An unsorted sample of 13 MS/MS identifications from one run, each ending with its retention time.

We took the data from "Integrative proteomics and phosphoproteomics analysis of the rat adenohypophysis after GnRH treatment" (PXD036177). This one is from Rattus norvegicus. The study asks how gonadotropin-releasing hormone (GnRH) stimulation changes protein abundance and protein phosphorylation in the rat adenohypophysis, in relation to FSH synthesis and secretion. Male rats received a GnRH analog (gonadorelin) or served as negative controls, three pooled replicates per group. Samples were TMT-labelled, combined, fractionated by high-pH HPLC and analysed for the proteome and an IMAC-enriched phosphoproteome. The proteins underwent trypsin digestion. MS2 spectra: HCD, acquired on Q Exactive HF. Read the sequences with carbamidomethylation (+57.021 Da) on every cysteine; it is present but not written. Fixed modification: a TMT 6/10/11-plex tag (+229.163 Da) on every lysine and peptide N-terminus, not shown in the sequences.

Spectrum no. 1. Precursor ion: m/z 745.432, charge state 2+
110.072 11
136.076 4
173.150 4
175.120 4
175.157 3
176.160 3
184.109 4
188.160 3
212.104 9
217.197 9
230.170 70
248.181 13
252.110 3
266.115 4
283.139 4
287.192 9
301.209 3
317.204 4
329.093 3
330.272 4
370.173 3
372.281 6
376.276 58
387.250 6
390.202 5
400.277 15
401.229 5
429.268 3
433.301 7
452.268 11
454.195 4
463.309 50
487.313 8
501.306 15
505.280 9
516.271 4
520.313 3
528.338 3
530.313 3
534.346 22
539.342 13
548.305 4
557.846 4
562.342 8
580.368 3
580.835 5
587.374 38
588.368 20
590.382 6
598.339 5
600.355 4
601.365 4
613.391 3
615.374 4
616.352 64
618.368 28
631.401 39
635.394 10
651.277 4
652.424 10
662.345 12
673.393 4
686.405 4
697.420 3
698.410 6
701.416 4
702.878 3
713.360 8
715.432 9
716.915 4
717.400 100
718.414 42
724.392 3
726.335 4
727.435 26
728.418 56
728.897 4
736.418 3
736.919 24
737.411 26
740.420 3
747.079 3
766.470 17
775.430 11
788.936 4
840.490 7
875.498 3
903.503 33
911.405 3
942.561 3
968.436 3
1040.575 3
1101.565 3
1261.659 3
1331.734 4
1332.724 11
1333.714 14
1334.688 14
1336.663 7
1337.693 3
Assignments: {"230.170": "cleaved tag", "287.192": "b1", "376.276": "y1", "401.229": "b2", "520.313": "a3", "548.305": "b3", "587.374": "y3", "662.345": "b4", "697.420": "y4-H2O", "698.410": "y4-NH3", "715.432": "y4", "736.418": "precursor-H2O²⁺", "736.919": "precursor-NH3²⁺", "775.430": "b5", "875.498": "a6", "903.503": "b6", "942.561": "y6"}
Proposed sequence: GNFNIQPNK
Certainty: firm
Recorded at 31.5 min

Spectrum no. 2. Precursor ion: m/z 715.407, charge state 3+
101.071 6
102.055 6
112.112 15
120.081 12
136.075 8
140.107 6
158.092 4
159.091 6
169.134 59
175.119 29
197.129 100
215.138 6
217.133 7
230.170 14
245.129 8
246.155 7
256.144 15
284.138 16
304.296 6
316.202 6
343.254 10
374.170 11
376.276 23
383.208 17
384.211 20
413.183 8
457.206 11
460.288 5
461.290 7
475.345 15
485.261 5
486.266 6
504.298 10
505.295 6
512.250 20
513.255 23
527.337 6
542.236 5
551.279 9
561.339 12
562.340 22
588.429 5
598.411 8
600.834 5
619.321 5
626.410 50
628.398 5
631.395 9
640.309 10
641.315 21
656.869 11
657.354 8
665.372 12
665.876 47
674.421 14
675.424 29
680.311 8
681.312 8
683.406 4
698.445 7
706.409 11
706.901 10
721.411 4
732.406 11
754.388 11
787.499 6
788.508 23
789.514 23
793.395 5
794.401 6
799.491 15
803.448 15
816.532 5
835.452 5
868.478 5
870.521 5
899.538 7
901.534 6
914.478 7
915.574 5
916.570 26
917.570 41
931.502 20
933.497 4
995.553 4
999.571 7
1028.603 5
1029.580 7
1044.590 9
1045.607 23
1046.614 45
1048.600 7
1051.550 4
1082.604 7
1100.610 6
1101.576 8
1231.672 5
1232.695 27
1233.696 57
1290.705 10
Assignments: {"101.071": "imm(Q)", "102.055": "imm(E)", "120.081": "imm(F)", "158.092": "y1-NH3", "175.119": "y1", "230.170": "cleaved tag", "343.254": "b1", "504.298": "y4", "527.337": "b3", "598.411": "a4", "619.321": "y5", "626.410": "b4", "732.406": "y6", "803.448": "y7", "870.521": "b6", "914.478": "y8-NH3", "931.502": "y8", "999.571": "b7", "1044.590": "y9", "1082.604": "b8-H2O", "1100.610": "b8"}
Proposed sequence: LPSVPFETIQALDVVMR
Certainty: firm
Probable co-eluting peptide: YSIQNAQAAFCFSETIPAPTGK (4+, m/z 715.63): y1 376.276, y4 631.395, b4 721.411, y6 799.491, b5 835.452
Recorded at 56.8 min

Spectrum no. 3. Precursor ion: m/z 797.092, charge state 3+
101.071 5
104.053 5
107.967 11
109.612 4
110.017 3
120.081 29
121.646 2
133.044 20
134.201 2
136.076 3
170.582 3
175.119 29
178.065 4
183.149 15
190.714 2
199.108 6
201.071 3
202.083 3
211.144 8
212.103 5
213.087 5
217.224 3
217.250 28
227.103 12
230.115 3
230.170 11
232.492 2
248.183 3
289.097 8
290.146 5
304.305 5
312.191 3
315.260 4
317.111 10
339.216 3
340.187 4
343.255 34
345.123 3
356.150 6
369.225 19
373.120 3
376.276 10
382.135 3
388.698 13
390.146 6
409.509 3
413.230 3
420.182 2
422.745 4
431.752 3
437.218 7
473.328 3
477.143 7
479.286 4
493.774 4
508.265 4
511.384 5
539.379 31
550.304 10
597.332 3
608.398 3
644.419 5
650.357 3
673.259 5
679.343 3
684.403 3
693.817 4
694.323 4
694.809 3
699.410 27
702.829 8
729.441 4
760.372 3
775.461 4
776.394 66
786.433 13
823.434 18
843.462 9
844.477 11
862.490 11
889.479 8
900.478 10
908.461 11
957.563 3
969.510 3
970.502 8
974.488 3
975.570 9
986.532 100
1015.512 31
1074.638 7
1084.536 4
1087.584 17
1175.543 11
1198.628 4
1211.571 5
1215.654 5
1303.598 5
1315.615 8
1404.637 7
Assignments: {"104.053": "imm(M)", "120.081": "imm(F)", "175.119": "y1", "230.170": "cleaved tag", "369.225": "y3", "597.332": "y5", "644.419": "b4", "775.461": "b5", "823.434": "y7", "844.477": "b6-H2O", "862.490": "b6", "957.563": "b7-H2O", "970.502": "y8", "975.570": "b7", "1074.638": "b8", "1211.571": "y10-NH3", "1315.615": "y11"}
Proposed sequence: TSLIMSLVSEEFPEEVPPR
Certainty: firm
Recorded at 55.2 min

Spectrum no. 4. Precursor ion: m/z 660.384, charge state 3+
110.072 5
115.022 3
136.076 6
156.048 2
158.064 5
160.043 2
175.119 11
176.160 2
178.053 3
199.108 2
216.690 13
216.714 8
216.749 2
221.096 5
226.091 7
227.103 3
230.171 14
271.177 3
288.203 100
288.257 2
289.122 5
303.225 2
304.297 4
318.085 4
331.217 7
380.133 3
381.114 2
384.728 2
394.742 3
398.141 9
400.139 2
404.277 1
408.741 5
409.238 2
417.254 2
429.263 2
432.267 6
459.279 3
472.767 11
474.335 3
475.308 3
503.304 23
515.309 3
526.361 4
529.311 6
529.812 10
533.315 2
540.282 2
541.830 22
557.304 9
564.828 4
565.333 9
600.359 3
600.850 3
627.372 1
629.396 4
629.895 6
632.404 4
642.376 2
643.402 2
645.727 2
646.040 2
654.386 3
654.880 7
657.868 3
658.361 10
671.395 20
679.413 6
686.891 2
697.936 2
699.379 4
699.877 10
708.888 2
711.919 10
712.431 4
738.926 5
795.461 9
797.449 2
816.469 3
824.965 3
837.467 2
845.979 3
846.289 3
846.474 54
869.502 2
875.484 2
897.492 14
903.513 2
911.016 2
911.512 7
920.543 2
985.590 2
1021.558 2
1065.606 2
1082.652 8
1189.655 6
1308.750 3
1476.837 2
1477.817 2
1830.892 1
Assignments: {"175.119": "y1", "199.108": "internal-PE-CO", "227.103": "internal-PE", "230.171": "cleaved tag", "271.177": "y2-NH3", "288.203": "y2", "303.225": "a1", "331.217": "b1", "404.277": "a2", "432.267": "b2", "475.308": "a3", "503.304": "b3", "533.315": "y8-NH3²⁺", "540.282": "y5-NH3", "541.830": "y8²⁺", "557.304": "y5", "600.359": "b4", "627.372": "internal-KPGD", "643.402": "a5", "654.386": "precursor-H2O³⁺", "654.880": "y10²⁺", "671.395": "b5", "711.919": "b10²⁺", "738.926": "y12²⁺", "795.461": "internal-PAKPGD", "824.965": "y14²⁺", "837.467": "b13-H2O²⁺", "846.474": "b13²⁺", "897.492": "b7", "985.590": "y7", "1082.652": "y8", "1308.750": "y10", "1476.837": "y12"}
Proposed sequence: TTAPAPEPAKPGDLR
Certainty: firm
Recorded at 25.4 min

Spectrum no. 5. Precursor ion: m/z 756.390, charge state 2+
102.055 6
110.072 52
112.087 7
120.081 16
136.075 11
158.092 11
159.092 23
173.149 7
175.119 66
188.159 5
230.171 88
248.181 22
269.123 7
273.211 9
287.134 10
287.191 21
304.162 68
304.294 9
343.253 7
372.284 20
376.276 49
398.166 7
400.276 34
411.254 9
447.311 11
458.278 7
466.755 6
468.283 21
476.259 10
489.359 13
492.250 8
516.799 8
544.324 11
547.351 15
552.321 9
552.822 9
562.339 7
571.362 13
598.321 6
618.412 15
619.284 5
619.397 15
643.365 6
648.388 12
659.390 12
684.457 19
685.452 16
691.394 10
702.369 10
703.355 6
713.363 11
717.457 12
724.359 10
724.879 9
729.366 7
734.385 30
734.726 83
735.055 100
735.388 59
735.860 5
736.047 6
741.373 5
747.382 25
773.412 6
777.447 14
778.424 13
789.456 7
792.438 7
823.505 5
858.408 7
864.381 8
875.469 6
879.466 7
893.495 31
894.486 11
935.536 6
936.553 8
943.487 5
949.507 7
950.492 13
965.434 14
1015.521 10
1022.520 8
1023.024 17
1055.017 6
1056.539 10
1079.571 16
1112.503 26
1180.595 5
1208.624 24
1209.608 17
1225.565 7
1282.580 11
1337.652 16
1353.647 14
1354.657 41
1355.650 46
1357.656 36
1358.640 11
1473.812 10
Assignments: {"102.055": "imm(E)", "112.087": "imm(R-NH3)", "120.081": "imm(F)", "158.092": "y1-NH3", "159.092": "imm(W)", "175.119": "y1", "230.171": "cleaved tag", "287.134": "y2-NH3", "287.191": "b1", "304.162": "y2", "372.284": "a2", "400.276": "b2", "547.351": "b3", "619.284": "y4", "648.388": "b4", "747.382": "precursor-H2O²⁺", "792.438": "b6", "864.381": "y7", "875.469": "b7-H2O", "893.495": "b7", "965.434": "y8", "1079.571": "b8", "1112.503": "y9", "1208.624": "b9", "1225.565": "y10", "1337.652": "b10"}
Proposed sequence: GIFTSGTWEER
Certainty: firm
Recorded at 40.7 min

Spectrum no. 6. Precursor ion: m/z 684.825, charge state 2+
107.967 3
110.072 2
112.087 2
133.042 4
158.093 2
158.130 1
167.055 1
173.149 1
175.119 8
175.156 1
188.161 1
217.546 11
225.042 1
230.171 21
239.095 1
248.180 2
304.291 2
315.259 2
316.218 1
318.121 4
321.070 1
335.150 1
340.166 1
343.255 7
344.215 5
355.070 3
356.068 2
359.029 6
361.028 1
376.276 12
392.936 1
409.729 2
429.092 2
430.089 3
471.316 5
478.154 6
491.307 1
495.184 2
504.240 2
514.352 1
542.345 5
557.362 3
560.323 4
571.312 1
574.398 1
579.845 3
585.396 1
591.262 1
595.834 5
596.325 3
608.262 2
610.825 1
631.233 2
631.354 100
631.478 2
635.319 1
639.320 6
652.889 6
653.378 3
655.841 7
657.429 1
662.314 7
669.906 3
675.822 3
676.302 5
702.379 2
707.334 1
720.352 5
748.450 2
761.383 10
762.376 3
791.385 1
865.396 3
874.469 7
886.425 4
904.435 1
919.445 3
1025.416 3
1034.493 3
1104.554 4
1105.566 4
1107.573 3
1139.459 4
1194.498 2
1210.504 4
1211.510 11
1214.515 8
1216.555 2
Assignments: {"112.087": "imm(R-NH3)", "133.042": "imm(C(cam))", "158.093": "y1-NH3", "175.119": "y1", "230.171": "cleaved tag", "316.218": "a1", "318.121": "y2-NH3", "335.150": "y2", "344.215": "b1", "478.154": "y3-NH3", "495.184": "y3", "504.240": "b2", "608.262": "y4", "662.314": "b4", "675.822": "precursor-H2O²⁺", "676.302": "precursor-NH3²⁺", "707.334": "y5", "761.383": "b5", "865.396": "y7", "874.469": "b6", "1025.416": "y8", "1034.493": "b7"}
Proposed sequence: NCSAVLCCR
Certainty: firm
Recorded at 18.6 min

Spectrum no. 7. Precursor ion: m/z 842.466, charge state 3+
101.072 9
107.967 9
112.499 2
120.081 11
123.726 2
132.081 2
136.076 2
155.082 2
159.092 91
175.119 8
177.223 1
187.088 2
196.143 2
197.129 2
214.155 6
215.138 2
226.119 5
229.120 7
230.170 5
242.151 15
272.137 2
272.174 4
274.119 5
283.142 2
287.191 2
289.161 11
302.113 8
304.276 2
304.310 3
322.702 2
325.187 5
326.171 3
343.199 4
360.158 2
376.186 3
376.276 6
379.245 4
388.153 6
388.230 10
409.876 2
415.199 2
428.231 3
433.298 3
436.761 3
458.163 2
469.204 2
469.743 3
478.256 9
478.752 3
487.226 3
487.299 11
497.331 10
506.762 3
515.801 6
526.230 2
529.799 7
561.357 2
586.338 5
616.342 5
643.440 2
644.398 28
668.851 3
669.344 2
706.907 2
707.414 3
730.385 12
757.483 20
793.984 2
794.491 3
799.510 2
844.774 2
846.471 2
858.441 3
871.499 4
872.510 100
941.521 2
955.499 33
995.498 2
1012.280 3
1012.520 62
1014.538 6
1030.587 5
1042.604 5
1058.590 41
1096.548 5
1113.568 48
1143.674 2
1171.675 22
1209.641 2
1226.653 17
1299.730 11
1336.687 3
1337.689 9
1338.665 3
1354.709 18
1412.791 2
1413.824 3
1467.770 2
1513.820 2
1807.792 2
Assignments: {"101.072": "imm(Q)", "120.081": "imm(F)", "155.082": "internal-GP", "159.092": "imm(W)", "175.119": "y1", "197.129": "internal-LT-H2O", "214.155": "internal-IQ-CO", "215.138": "internal-LT", "226.119": "internal-PQ", "229.120": "internal-ID", "230.170": "cleaved tag", "242.151": "internal-IQ", "272.137": "y2-NH3", "274.119": "internal-DW-CO", "283.142": "internal-GPQ", "287.191": "b1", "289.161": "y2", "302.113": "internal-DW", "325.187": "internal-QLT-H2O", "343.199": "internal-QLT", "376.186": "internal-FID", "388.230": "y3", "415.199": "internal-IDW", "428.231": "internal-WIQ", "469.204": "internal-PQNE", "469.743": "y8-NH3²⁺", "478.256": "y8²⁺", "487.299": "y4", "497.331": "b3", "506.762": "y9²⁺", "616.342": "y5", "644.398": "b4", "668.851": "y12-H2O²⁺", "669.344": "y12-NH3²⁺", "730.385": "y6", "757.483": "b5", "858.441": "y7", "872.510": "b6", "955.499": "y8", "995.498": "y9-NH3", "1012.520": "y9", "1030.587": "a7", "1058.590": "b7", "1096.548": "y10-NH3", "1113.568": "y10", "1143.674": "a8", "1171.675": "b8", "1226.653": "y11", "1299.730": "b9", "1336.687": "y12-H2O", "1337.689": "y12-NH3", "1354.709": "y12"}
Proposed sequence: GPLFIDWIQLTGPQNEVVNR
Certainty: firm
Recorded at 55.9 min

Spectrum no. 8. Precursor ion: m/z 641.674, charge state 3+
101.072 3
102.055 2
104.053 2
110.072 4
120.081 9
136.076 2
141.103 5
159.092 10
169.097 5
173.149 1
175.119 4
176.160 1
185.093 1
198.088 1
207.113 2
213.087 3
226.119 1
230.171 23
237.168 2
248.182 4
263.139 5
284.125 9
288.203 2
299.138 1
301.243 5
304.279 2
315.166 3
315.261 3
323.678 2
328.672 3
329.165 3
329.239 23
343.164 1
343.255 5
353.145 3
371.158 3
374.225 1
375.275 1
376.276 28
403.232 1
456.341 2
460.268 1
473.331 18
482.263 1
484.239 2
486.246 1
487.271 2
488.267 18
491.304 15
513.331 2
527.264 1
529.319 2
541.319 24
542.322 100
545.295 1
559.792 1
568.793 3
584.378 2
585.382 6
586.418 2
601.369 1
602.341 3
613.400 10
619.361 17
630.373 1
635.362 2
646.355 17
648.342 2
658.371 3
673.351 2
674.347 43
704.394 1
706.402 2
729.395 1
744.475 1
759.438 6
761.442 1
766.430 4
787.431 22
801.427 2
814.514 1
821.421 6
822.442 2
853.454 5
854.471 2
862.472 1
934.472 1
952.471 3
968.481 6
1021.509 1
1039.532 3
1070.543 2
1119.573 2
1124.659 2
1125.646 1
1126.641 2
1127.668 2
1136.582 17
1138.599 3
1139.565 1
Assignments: {"101.072": "imm(Q)", "120.081": "imm(F)", "159.092": "imm(W)", "230.171": "cleaved tag", "284.125": "internal-PAD", "371.158": "internal-PADS", "374.225": "b2", "376.276": "y1", "460.268": "a3", "488.267": "b3", "491.304": "y2", "559.792": "y8-H2O²⁺", "568.793": "y8²⁺", "602.341": "y3-NH3", "619.361": "y3", "646.355": "a4", "674.347": "b4", "759.438": "a5", "766.430": "y4", "787.431": "b5", "968.481": "y6", "1021.509": "y7-H2O", "1039.532": "y7", "1070.543": "b8", "1136.582": "y8", "1139.565": "b9-H2O"}
Proposed sequence: GSNWIPADSFQDK
Certainty: firm
Recorded at 43.8 min

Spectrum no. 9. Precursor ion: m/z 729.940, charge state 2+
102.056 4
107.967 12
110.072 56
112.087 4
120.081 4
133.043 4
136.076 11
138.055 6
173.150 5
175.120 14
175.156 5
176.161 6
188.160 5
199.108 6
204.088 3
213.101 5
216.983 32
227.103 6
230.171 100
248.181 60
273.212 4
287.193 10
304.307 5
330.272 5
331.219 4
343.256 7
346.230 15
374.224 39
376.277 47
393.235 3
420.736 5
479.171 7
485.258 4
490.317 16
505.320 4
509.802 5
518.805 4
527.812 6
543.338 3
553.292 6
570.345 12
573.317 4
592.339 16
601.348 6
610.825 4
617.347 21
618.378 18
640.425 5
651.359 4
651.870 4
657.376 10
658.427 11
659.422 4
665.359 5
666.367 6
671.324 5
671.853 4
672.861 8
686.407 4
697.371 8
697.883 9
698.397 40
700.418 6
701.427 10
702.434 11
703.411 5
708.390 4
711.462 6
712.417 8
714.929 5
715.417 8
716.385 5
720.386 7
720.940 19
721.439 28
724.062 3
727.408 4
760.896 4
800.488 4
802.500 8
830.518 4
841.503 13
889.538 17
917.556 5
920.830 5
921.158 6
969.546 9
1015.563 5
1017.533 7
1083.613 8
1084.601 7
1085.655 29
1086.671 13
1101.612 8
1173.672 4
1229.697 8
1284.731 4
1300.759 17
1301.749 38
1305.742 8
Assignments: {"230.171": "cleaved tag", "287.193": "b1", "346.230": "a2", "374.224": "b2", "376.277": "y1", "393.235": "y5-NH3²⁺", "490.317": "y2", "543.338": "y8²⁺", "570.345": "b4", "601.348": "y3-NH3", "618.378": "y3", "657.376": "b5", "720.940": "precursor-H2O²⁺", "721.439": "precursor-H2O²⁺ 13C", "802.500": "y5", "841.503": "b7", "889.538": "y6", "969.546": "b8", "1083.613": "b9", "1085.655": "y8"}
Proposed sequence: GSPVSALQNK
Certainty: firm
Recorded at 31.0 min

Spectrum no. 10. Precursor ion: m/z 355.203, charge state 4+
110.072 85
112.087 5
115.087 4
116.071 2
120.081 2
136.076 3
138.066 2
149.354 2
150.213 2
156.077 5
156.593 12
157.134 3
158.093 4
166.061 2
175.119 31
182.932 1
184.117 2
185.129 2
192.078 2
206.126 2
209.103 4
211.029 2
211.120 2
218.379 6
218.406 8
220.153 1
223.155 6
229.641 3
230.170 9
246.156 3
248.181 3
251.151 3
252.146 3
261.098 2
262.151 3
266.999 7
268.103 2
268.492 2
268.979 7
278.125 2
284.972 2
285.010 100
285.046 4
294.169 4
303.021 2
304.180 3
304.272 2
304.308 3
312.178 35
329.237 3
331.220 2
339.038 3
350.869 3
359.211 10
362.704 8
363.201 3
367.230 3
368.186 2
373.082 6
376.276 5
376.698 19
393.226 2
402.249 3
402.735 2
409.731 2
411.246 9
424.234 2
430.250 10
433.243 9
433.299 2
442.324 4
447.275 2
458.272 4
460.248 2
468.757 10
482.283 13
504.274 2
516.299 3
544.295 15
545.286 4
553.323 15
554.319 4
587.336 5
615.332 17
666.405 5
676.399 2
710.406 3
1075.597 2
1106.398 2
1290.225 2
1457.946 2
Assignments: {"110.072": "imm(H)", "112.087": "imm(R-NH3)", "156.593": "y2²⁺", "157.134": "internal-LA-CO", "158.093": "y1-NH3", "175.119": "y1", "185.129": "internal-LA", "206.126": "y3²⁺", "209.103": "internal-AH", "223.155": "internal-HL-CO", "230.170": "cleaved tag", "251.151": "internal-HL", "268.492": "y7³⁺", "294.169": "y2-H2O", "312.178": "y2", "331.220": "a1", "359.211": "b1", "368.186": "b5-NH3²⁺", "376.698": "b5²⁺", "393.226": "internal-AHLA", "411.246": "y3", "424.234": "b6-H2O²⁺", "430.250": "b2", "433.243": "b6²⁺", "460.248": "b7-NH3²⁺", "468.757": "b7²⁺", "482.283": "y4", "504.274": "b8²⁺", "516.299": "a3", "544.295": "b3", "553.323": "y5", "587.336": "a4", "615.332": "b4", "666.405": "y6"}
Proposed sequence: EANAHLAAVHR
Certainty: firm
Recorded at 11.7 min

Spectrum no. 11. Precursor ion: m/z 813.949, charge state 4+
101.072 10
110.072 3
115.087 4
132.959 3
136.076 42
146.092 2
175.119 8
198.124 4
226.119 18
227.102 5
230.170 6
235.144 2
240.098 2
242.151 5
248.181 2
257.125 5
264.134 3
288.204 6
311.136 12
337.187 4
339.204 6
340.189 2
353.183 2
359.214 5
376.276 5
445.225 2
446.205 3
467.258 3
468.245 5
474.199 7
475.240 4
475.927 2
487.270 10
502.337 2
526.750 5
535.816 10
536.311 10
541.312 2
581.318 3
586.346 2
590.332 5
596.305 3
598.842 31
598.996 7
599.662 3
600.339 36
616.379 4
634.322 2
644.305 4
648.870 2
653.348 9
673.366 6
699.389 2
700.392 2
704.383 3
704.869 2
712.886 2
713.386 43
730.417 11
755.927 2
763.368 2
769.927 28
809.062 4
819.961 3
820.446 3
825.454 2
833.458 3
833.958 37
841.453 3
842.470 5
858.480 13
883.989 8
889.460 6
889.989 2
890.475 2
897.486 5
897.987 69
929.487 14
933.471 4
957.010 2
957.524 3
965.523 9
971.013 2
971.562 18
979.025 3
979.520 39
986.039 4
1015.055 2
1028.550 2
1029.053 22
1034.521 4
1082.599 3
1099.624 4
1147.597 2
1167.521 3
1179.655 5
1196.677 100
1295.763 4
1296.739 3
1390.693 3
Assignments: {"101.072": "imm(Q)", "136.076": "imm(Y)", "175.119": "y1", "198.124": "internal-QP-CO", "226.119": "internal-QP", "227.102": "internal-PE", "230.170": "cleaved tag", "242.151": "internal-LQ", "257.125": "internal-QQ", "288.204": "y2", "339.204": "internal-PQL", "340.189": "internal-PEL", "359.214": "b1", "467.258": "internal-PQLQ", "468.245": "internal-PELQ", "487.270": "b2", "502.337": "y4", "535.816": "b5²⁺", "541.312": "y9-H2O²⁺", "590.332": "y10-NH3²⁺", "596.305": "internal-PELQQ", "598.842": "y10²⁺", "600.339": "b6²⁺", "616.379": "y5", "648.870": "b7²⁺", "704.383": "b8-H2O²⁺", "704.869": "b8-NH3²⁺", "713.386": "b8²⁺", "730.417": "y6", "769.927": "b9²⁺", "833.958": "b10²⁺", "841.453": "y7-NH3", "858.480": "y7", "897.987": "b11²⁺", "965.523": "y22³⁺", "971.013": "b12-NH3²⁺", "971.562": "y8", "979.025": "y16²⁺", "979.520": "b12²⁺", "1029.053": "b13²⁺", "1082.599": "y9-NH3", "1099.624": "y9", "1179.655": "y10-NH3", "1196.677": "y10"}
Proposed sequence: EQPEKEPELQQYVPQLQNNTILR
Certainty: firm
Probable co-eluting peptide: SWMEGLTLQDYSEHCK (3+, m/z 814.73): y1 376.276, y2 536.311, b3 634.322, y3 673.366, b4 763.368, b6 933.471, b7 1034.521, b8 1147.597, b10 1390.693
Recorded at 46.0 min

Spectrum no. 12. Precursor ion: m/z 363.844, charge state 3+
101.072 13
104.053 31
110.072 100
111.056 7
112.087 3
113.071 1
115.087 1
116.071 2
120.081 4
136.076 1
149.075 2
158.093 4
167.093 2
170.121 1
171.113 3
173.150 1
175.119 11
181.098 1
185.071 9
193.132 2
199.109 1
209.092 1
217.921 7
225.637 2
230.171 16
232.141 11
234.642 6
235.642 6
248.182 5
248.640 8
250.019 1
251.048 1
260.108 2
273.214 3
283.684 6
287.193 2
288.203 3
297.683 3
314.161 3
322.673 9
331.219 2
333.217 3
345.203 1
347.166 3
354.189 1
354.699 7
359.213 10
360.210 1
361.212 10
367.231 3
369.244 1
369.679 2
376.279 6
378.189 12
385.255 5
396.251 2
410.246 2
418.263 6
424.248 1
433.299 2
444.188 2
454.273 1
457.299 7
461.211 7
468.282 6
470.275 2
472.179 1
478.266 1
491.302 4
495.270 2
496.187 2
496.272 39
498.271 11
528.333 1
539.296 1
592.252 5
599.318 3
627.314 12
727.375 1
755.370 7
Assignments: {"104.053": "imm(M)", "110.072": "imm(H)", "112.087": "imm(R-NH3)", "158.093": "y1-NH3", "175.119": "y1", "230.171": "cleaved tag", "232.141": "y2", "333.217": "a1", "347.166": "y3", "361.212": "b1", "444.188": "y4-NH3", "461.211": "y4", "470.275": "a2", "498.271": "b2", "592.252": "y5"}
Proposed sequence: MHMNDGR
Certainty: firm
Recorded at 10.5 min

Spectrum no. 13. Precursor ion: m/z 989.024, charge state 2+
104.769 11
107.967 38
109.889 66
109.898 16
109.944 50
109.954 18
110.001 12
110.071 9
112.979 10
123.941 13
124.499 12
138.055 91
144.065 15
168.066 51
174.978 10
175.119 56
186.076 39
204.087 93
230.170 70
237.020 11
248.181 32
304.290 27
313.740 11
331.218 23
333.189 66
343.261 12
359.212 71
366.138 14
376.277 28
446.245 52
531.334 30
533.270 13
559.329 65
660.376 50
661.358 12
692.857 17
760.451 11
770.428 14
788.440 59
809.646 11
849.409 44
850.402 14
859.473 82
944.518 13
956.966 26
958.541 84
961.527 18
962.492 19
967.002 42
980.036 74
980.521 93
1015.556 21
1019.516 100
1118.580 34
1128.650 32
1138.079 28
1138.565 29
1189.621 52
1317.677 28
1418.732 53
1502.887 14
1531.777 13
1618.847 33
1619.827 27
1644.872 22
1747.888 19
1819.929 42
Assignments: {"175.119": "y1", "230.170": "cleaved tag", "331.218": "a1", "333.189": "y3", "359.212": "b1", "446.245": "b2", "531.334": "a3", "533.270": "y5", "559.329": "b3", "660.376": "b4", "770.428": "b5-H2O", "788.440": "b5", "849.409": "y8", "859.473": "b6", "958.541": "b7", "962.492": "y9", "980.036": "precursor-H2O²⁺", "980.521": "precursor-NH3²⁺", "1015.556": "b8", "1019.516": "y10", "1118.580": "y11", "1128.650": "b9", "1189.621": "y12", "1317.677": "y13", "1418.732": "y14", "1618.847": "y16", "1644.872": "b14"}
Proposed sequence: ESLTQAVGLSTQAEGTR
Certainty: good
Recorded at 37.6 min